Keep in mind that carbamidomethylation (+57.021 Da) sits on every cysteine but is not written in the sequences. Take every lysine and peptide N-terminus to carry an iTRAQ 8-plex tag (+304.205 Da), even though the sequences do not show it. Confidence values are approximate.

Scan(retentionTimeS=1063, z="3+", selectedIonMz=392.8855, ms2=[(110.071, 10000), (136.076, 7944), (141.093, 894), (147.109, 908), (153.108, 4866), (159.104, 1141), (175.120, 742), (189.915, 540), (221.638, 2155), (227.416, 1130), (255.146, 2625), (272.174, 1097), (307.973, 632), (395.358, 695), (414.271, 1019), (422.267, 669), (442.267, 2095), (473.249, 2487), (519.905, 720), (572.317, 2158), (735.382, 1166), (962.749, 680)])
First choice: HYVSNPR, 99%
Modified residues: only the fixed ones | Monoisotopic mass: 1175.6354 Da | Mass error: -0.6 ppm | Share of listed intensity explained: 72% | Bonds covered: 5 of 6 | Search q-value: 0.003 | Neutral mass: 1175.635 Da | Residues the ladder does not order: S4-N5
Annotation: 110.071 is imm. H, 136.076 is imm. Y, 175.120 is y1, 221.638 is b1++, 255.146 is y2-NH3, 272.174 is y2, 414.271 is a1, 442.267 is b1, 473.249 is y4, 572.317 is y5, 735.382 is y6

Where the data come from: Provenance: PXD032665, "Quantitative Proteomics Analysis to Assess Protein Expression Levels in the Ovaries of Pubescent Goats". The sample under study is from Capra hircus. Recorded for this sample: strain: Anhui white goat; material: ovary; itraq mix: prepubertal and pubertal ovaries. Protease: trypsin. Spectra from Q Exactive HF.